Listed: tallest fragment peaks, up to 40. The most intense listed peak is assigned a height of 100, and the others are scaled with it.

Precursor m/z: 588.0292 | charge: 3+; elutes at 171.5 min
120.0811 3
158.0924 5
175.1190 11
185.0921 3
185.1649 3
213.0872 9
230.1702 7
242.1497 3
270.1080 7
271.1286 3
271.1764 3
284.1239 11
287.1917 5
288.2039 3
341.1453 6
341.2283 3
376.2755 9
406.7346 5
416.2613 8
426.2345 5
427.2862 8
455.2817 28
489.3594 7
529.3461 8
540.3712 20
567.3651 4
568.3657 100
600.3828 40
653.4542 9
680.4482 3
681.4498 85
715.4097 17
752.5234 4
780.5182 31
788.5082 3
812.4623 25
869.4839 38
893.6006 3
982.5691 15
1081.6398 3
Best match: [+229.1629]-GPALLVLGPDAIQLR
Certainty: confident, 99%
Chemical formula: C78[13C]4H141N20[15N]O21; Precursor error: -3.3 ppm; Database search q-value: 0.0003; Protein match: Docking protein 3 (DOK3, Q7L591); Location: 234-248
Peak assignments: 158.09 is y1-NH3, 175.12 is y1, 185.09 is int. PD-CO, 213.09 is int. PD, 230.17 is whole tag, 242.15 is int. IQ, 270.11 is int. GPD, 271.18 is y2-NH3, 284.12 is int. PDA, 287.19 is b1, 288.20 is y2, 341.15 is int. GPDA, 406.73 is y7++, 416.26 is y3, 427.29 is a3, 455.28 is b3, 529.35 is y4, 540.37 is a4, 568.37 is b4, 600.38 is y5, 653.45 is a5, 681.45 is b5, 715.41 is y6, 752.52 is a6, 780.52 is b6, 812.46 is y7, 869.48 is y8, 893.60 is b7, 982.57 is y9, 1081.64 is y10

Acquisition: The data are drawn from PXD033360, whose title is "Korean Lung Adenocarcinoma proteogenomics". The sample derives from Homo sapiens. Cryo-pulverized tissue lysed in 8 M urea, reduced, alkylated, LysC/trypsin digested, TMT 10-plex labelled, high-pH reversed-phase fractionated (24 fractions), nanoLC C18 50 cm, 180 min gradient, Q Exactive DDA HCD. Recorded for this sample: material: lung tissue; clinical group: never-smoker lung adenocarcinoma without EGFR or ALK alteration; extract: tryptic peptides, high-pH reversed-phase fraction, global proteome; fraction: 23. Proteins were digested with trypsin. Tandem mass spectra were obtained on Q Exactive by means of HCD fragmentation.